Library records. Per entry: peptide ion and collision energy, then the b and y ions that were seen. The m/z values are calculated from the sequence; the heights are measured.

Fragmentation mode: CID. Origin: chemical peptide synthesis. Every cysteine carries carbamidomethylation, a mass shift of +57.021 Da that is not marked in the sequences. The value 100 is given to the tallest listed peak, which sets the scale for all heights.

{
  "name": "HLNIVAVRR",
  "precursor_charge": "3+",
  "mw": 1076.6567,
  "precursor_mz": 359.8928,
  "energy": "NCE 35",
  "m_z": [175.119,215.648,251.150,289.176,300.701,324.695,331.220,365.193,414.264,430.288,452.280,470.806,478.277,501.326,577.346,600.394,648.383],
  "height": [11,27,25,1,3,2,3,2,72,4,12,100,18,12,2,3,1],
  "ion": ["y1+","y3++","b2+","b5++","y5++","b6++","y2+","b3+","y7++","y3+","b8++","y8++","b4+","y4+","b5+","y5+","b6+"]
}

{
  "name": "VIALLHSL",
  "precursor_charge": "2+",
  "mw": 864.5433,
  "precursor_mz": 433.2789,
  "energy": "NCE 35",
  "m_z": [213.160,219.134,284.197,324.216,327.203,356.193,367.732,383.745,397.281,469.277,510.365,582.361,647.424,653.398,734.456,766.482],
  "height": [33,2,9,1,2,4,3,4,8,13,2,11,2,100,2,2],
  "ion": ["b2+","y2+","b3+","b6++","y6++","y3+","b7++","y7++","b4+","y4+","b5+","y5+","b6+","y6+","b7+","y7+"]
}

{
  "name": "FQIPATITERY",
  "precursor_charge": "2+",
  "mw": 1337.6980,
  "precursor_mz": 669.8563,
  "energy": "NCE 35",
  "m_z": [276.134,338.182,389.218,467.225,475.751,532.293,557.308,568.273,579.319,658.356,681.357,771.440,782.404,853.441,950.494,1001.530,1063.578],
  "height": [95,2,61,4,7,34,3,15,13,2,6,8,6,4,100,1,40],
  "ion": ["b2+","y2+","b3+","y3+","y8++","y9++","b5+","y4+","b10++","b6+","y5+","b7+","y6+","y7+","y8+","b9+","y9+"]
}

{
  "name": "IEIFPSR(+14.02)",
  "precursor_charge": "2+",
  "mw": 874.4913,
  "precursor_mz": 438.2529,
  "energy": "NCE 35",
  "m_z": [243.134,260.648,317.190,356.218,373.219,381.711,503.286,520.288,600.339,633.372,762.414],
  "height": [59,1,3,17,24,2,11,34,2,100,5],
  "ion": ["b2+","y4++","y5++","b3+","y3+","y6++","b4+","y4+","b5+","y5+","y6+"]
}

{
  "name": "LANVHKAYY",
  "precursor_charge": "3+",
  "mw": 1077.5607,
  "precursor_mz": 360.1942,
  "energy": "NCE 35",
  "m_z": [182.081,185.128,268.153,332.200,341.171,345.145,390.706,416.182,447.727,449.251,483.246,544.277,681.336],
  "height": [10,6,3,2,3,15,2,7,37,18,100,2,2],
  "ion": ["y1+","b2+","b5++","b6++","y5++","y2+","y6++","y3+","y7++","b8++","y8++","y4+","y5+"]
}